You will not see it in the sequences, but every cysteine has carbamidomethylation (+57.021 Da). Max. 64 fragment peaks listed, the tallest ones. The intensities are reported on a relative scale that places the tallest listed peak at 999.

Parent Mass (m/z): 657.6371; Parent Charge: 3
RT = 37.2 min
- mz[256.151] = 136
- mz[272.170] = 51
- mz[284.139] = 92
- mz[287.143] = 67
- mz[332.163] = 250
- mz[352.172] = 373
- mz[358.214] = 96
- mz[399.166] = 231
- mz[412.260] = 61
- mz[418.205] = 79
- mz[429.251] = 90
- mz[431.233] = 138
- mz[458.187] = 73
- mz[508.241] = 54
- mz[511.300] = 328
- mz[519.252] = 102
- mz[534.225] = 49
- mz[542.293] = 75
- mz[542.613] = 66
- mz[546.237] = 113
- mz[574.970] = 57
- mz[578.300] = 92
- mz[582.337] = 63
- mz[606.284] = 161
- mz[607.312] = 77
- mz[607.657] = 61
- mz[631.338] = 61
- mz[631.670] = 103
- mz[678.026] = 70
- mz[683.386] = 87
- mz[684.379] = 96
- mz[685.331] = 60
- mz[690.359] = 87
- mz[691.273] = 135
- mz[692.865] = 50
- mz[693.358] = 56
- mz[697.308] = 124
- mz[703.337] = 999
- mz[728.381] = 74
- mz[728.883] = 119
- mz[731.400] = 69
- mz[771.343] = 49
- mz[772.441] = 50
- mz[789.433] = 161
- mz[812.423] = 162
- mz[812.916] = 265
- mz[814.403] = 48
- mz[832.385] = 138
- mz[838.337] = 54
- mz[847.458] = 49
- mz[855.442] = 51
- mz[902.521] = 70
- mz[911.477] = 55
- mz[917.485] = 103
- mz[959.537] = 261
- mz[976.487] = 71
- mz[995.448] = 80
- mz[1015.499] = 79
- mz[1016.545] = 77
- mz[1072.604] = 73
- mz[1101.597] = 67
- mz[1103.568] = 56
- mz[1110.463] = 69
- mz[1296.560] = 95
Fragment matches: {"418.205": "y4", "519.252": "y5 +T", "606.284": "y6 +S", "703.337": "y7 +P", "352.172": "y7++", "832.385": "y8 +E", "995.448": "y9 +Y", "1110.463": "y10 +D", "1296.560": "y11 +W", "697.308": "y12++ +P", "332.163": "b3 +SLM", "431.233": "b4 +V", "578.300": "b5 +F", "685.331": "y7-H2O", "399.166": "PWD internal", "458.187": "PSTGD internal", "546.237": "FPWD internal", "691.273": "PWDYE internal"}
Rank 1: SLMVFPWDYEPSTGDAR (firm, 99%)
Monoisotopic mass: 1969.8880 Da; Intensity explained: 45%; Protein's organism: Myxococcus xanthus; Order not shown by the fragments: S1-M3, G14-R17

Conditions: Species: Myxococcus xanthus DK 1622. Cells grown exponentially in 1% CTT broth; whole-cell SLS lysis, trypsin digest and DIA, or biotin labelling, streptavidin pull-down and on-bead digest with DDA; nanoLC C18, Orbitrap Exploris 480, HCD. Conditions of this sample: strain: DK1622 background; material: cells. The digesting enzyme was trypsin. Measured on Orbitrap Exploris 480 (HCD).